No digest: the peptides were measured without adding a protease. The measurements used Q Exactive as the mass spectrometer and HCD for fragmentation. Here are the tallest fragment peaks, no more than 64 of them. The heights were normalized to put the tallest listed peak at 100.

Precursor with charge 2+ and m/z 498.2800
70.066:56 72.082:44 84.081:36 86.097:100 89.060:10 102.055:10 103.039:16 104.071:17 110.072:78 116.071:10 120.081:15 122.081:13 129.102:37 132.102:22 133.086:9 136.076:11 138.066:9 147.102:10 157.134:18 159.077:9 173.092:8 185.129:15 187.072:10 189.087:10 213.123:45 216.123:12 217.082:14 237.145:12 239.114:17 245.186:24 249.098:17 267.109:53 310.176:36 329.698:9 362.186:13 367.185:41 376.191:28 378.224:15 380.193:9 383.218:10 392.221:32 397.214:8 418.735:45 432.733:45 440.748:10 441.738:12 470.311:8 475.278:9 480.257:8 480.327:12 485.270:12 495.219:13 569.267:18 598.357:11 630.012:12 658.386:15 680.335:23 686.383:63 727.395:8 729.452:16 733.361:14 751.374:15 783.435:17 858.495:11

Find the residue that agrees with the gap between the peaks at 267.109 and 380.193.
Gap 113.084: leucine or isoleucine (L/I), residue mass 113.084.

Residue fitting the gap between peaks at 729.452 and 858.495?
The observed gap, 129.043, agrees with the residue mass of glutamate (E), 129.043.

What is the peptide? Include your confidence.
HEIDGKALL
Match confidence: 99%

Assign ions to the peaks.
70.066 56 none
72.082 44 none
84.081 36 K-NH3 immonium
86.097 100 L/I immonium
89.060 10 none
102.055 10 E immonium
103.039 16 none
104.071 17 none
110.072 78 H immonium
116.071 10 none
120.081 15 none
122.081 13 none
129.102 37 none
132.102 22 y1
133.086 9 none
136.076 11 none
138.066 9 none
147.102 10 none
157.134 18 internal-AL-CO
159.077 9 none
173.092 8 none
185.129 15 internal-AL
187.072 10 none
189.087 10 none
213.123 45 none
216.123 12 none
217.082 14 none
237.145 12 none
239.114 17 a2
245.186 24 y2
249.098 17 b2-H2O
267.109 53 b2
310.176 36 none
329.698 9 none
362.186 13 b3-H2O
367.185 41 b7-H2O++
376.191 28 b7++
378.224 15 none
380.193 9 b3
383.218 10 none
392.221 32 none
397.214 8 none
418.735 45 none
432.733 45 b8++
440.748 10 none
441.738 12 none
470.311 8 none
475.278 9 none
480.257 8 none
480.327 12 none
485.270 12 none
495.219 13 b4
569.267 18 none
598.357 11 y6-H2O
630.012 12 none
658.386 15 none
680.335 23 b6
686.383 63 none
727.395 8 none
729.452 16 y7
733.361 14 b7-H2O
751.374 15 b7
783.435 17 none
858.495 11 y8